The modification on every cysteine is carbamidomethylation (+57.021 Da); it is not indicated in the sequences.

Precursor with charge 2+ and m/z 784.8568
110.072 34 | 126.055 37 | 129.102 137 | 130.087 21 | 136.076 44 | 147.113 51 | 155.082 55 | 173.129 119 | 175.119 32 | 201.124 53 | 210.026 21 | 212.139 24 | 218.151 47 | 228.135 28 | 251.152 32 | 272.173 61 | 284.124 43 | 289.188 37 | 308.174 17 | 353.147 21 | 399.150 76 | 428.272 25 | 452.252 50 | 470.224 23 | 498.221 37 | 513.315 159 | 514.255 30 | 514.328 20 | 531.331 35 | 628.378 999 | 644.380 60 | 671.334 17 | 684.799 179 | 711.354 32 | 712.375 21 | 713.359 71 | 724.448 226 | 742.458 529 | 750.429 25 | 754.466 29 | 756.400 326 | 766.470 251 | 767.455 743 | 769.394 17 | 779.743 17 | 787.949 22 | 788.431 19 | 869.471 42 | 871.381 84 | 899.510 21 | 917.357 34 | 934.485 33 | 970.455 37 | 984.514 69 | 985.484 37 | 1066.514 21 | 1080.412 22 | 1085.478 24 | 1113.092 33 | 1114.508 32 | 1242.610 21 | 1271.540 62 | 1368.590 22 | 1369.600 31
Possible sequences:
1. TVPGEDVCCVYAAK - 99%
PTMs: only the fixed ones | Formula: C66H105N17O23S2 | Theoretical neutral mass: 1567.7011 Da | Mass error: -1.3 ppm | Intensity explained: 18% | Neutral mass: 1567.699 Da
Labelled peaks:
110.072 34 = unknown | 126.055 37 = unknown | 129.102 137 = y1-H2O | 130.087 21 = y1-NH3 | 136.076 44 = immonium Y | 147.113 51 = y1 | 155.082 55 = unknown | 173.129 119 = a2 | 175.119 32 = unknown | 201.124 53 = b2 | 210.026 21 = unknown | 212.139 24 = unknown | 218.151 47 = y2 | 228.135 28 = unknown | 251.152 32 = unknown | 272.173 61 = unknown | 284.124 43 = unknown | 289.188 37 = y3 | 308.174 17 = unknown | 353.147 21 = unknown | 399.150 76 = unknown | 428.272 25 = unknown | 452.252 50 = y4 | 470.224 23 = unknown | 498.221 37 = unknown | 513.315 159 = unknown | 514.255 30 = unknown | 514.328 20 = unknown | 531.331 35 = unknown | 628.378 999 = unknown | 644.380 60 = unknown | 671.334 17 = unknown | 684.799 179 = y12^2 | 711.354 32 = y6 | 712.375 21 = unknown | 713.359 71 = unknown | 724.448 226 = unknown | 742.458 529 = unknown | 750.429 25 = unknown | 754.466 29 = unknown | 756.400 326 = unknown | 766.470 251 = unknown | 767.455 743 = unknown | 769.394 17 = unknown | 779.743 17 = unknown | 787.949 22 = unknown | 788.431 19 = unknown | 869.471 42 = unknown | 871.381 84 = y7 | 899.510 21 = unknown | 917.357 34 = unknown | 934.485 33 = unknown | 970.455 37 = y8 | 984.514 69 = unknown | 985.484 37 = unknown | 1066.514 21 = unknown | 1080.412 22 = unknown | 1085.478 24 = y9 | 1113.092 33 = unknown | 1114.508 32 = unknown | 1242.610 21 = unknown | 1271.540 62 = y11 | 1368.590 22 = y12 | 1369.600 31 = y12 iso1

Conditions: The sample is from Dreissena rostriformis bugensis. Recorded for this sample: material: digestive gland. Proteolysis: trypsin. For these measurements the instrument was Q Exactive HF-X.